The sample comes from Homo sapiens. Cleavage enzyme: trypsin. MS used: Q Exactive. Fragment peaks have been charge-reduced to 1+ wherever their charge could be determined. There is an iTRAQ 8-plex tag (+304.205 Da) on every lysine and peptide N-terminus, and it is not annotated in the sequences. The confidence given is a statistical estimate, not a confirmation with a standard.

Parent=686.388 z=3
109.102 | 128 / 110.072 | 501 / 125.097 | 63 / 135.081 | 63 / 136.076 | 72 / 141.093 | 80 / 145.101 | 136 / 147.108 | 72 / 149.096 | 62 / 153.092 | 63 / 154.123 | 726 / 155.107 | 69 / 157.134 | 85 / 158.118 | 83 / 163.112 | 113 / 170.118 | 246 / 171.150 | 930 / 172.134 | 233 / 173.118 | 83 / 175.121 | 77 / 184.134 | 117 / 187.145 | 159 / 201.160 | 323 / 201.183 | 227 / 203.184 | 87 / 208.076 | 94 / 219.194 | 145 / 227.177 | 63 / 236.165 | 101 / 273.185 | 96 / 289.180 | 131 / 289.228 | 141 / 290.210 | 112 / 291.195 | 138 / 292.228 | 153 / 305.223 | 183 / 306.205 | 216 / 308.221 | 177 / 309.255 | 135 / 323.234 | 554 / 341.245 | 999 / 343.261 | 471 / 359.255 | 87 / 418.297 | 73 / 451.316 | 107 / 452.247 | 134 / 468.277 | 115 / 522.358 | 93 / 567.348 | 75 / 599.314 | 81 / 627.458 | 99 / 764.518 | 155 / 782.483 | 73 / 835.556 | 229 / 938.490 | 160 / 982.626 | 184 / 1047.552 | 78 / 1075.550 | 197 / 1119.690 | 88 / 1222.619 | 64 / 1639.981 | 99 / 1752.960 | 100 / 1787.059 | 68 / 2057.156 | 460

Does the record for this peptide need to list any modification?
No.

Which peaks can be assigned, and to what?
175.121 (y1) | 627.458 (y5) | 764.518 (y6) | 835.556 (y7) | 982.626 (y8) | 1119.690 (y9) | 468.277 (b1) | 567.348 (b2) | 938.490 (b6) | 1075.550 (b7) | 1222.619 (b8) | 1752.960 (b13-NH3) | 1047.552 (a7) | 110.072 (imm H) | 136.076 (imm Y)

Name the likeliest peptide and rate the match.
{"YVGGQEHFAHLLILR": "99%"}

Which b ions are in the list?
b1, b2, b6, b7 and b8.

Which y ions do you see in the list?
y1, y5, y6, y7, y8 and y9.

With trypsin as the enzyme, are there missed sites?
Count: 0.